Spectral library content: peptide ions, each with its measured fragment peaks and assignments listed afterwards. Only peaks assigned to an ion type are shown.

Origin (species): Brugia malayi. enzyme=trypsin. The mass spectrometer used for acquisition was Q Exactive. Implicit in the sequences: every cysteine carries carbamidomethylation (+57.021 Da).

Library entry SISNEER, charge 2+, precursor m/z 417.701
102.055	5 (Imm-E)
112.087	2 (Imm-R-NH3)
158.093	8 (y1-NH3+)
173.128	100 (a2+)
175.119	18 (y1+)
183.113	2 (b2-H2O+)
201.123	11 (b2+)
202.082	6 (internal-SN)
287.135	2 (y2-NH3+)
304.161	10 (y2+)
331.125	2 (internal-SNE)
408.696	6 (prec-H2O++)
433.203	3 (y3+)
547.246	4 (y4+)
617.253	2 (y5-NH3+)
634.279	67 (y5+)
Match probability: 95%
Competing matches: SLSNEER, 5%

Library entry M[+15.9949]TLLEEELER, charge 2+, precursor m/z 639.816
102.055	17 (Imm-E)
112.087	6 (Imm-R-NH3)
158.092	12 (y1-NH3+)
175.118	50 (y1+)
185.091	20 (b2-CH4SO+)
187.143	8 (internal-TL-CO)
197.127	13 (internal-TL-H2O)
199.179	8 (internal-LL-CO)
215.138	18 (internal-TL)
221.094	19 (a2+)
225.122	11 (internal-LE-H2O)
227.174	4 (internal-LL)
231.078	12 (b2-H2O+)
231.096	8 (internal-EE-CO)
241.080	9 (internal-EE-H2O)
243.133	17 (internal-LE)
249.089	76 (b2+)
259.091	16 (internal-EE)
287.134	9 (y2-NH3+)
298.174	8 (b3-CH4SO+)
304.159	12 (y2+)
334.177	4 (a3+)
344.161	10 (b3-H2O+)
362.172	35 (b3+)
370.122	3 (internal-EEE-H2O)
372.174	8 (internal-LEE)
388.134	9 (internal-EEE)
400.218	4 (y3-NH3+)
417.242	15 (y3+)
475.256	5 (b4+)
546.284	18 (y4+)
557.289	4 (y9-H2O++)
607.814	13 (prec-CH4SO++)
630.807	30 (prec-H2O++)
657.317	7 (y5-H2O+)
675.326	32 (y5+)
786.357	9 (y6-H2O+)
804.368	75 (y6+)
900.428	4 (y7-NH3+)
917.452	100 (y7+)
1030.535	48 (y8+)
1131.589	10 (y9+)
Match probability: 99%

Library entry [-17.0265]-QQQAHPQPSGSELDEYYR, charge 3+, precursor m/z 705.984
101.071	21 (Imm-Q)
102.055	29 (Imm-E)
110.071	100 (Imm-H)
112.087	6 (Imm-R-NH3)
136.076	72 (Imm-Y)
157.097	18 (internal-PS-CO)
158.092	10 (y1-NH3+)
167.081	8 (internal-PS-H2O)
175.119	45 (y1+)
181.108	12 (internal-AH-CO)
185.092	8 (internal-PS)
189.087	6 (internal-SE-CO)
198.123	7 (internal-PQ-CO)
199.071	15 (internal-SE-H2O)
209.103	9 (internal-AH)
212.103	11 (a2+)
217.082	28 (internal-SE)
222.087	8 (b2-H2O+)
224.103	6 (internal-PSG-H2O)
226.118	24 (internal-PQ)
229.118	16 (internal-LD)
235.118	9 (internal-HP)
240.097	31 (b2+)
242.113	9 (internal-PSG)
245.076	31 (internal-DE)
257.124	7 (internal-QQ)
321.155	18 (y2-NH3+)
338.182	18 (y2+)
351.129	13 (b3-NH3+)
358.159	9 (internal-ELD)
368.156	53 (b3+)
434.213	9 (internal-QAHP)
439.192	13 (b4+)
458.187	7 (internal-PSGSE)
484.219	7 (y3-NH3+)
501.245	34 (y3+)
548.256	30 (a5+)
556.248	8 (b11-H2O++)
559.224	8 (b5-NH3+)
576.252	54 (b5+)
612.269	8 (y4-H2O+)
620.770	8 (b12-H2O++)
621.269	15 (b12-NH3++)
630.287	56 (y4+)
658.294	36 (y11++)
673.302	6 (b6+)
699.980	6 (prec-H2O+++)
700.316	12 (prec-H2O+++ isotope)
745.313	77 (y5+)
773.364	9 (a7+)
784.331	6 (b7-NH3+)
801.362	83 (b7+)
858.397	62 (y6+)
874.889	6 (y15++)
969.428	6 (y7-H2O+)
987.436	17 (y7+)
1042.464	14 (b10+)
1111.488	9 (b11-H2O+)
1129.489	6 (b11+)
1131.495	29 (y9+)
1240.530	8 (b12-H2O+)
1258.548	21 (b12+)
1315.564	9 (y11+)
Match probability: 99%

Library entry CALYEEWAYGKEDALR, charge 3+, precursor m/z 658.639
102.055	7 (Imm-E)
112.087	4 (Imm-R-NH3)
133.043	38 (a1+)
136.075	88 (Imm-Y)
157.133	6 (internal-AL-CO)
158.092	7 (y1-NH3+)
159.091	46 (Imm-W)
175.118	32 (y1+)
185.128	4 (internal-AL)
186.123	10 (internal-GK)
204.079	100 (a2+)
214.064	3 (b2-H2O+)
227.066	3 (internal-ED-H2O)
230.128	4 (internal-WA-CO)
232.074	67 (b2+)
241.081	6 (internal-EE-H2O)
245.076	4 (internal-ED)
249.159	18 (internal-LY-CO)
258.123	6 (internal-WA)
259.091	10 (internal-EE)
265.117	22 (internal-YE-CO)
277.154	7 (internal-LY)
288.202	3 (y2+)
293.112	19 (internal-YE)
317.163	4 (a3+)
345.158	35 (b3+)
359.239	27 (y3+)
394.715	4 (y7++)
422.155	9 (internal-YEE)
474.266	9 (y4+)
476.246	7 (y8++)
511.765	5 (y9++)
603.307	14 (y5+)
604.803	7 (y10++)
652.635	12 (prec-H2O+++)
652.969	17 (prec-NH3+++)
669.328	8 (y11++)
724.839	4 (y12-H2O++)
731.400	6 (y6+)
733.847	21 (y12++)
788.423	34 (y7+)
815.378	44 (y13++)
871.920	45 (y14++)
907.437	4 (y15++)
907.936	5 (y15++ isotope)
951.487	32 (y8+)
1022.525	22 (y9+)
1208.605	11 (y10+)
Match probability: 99%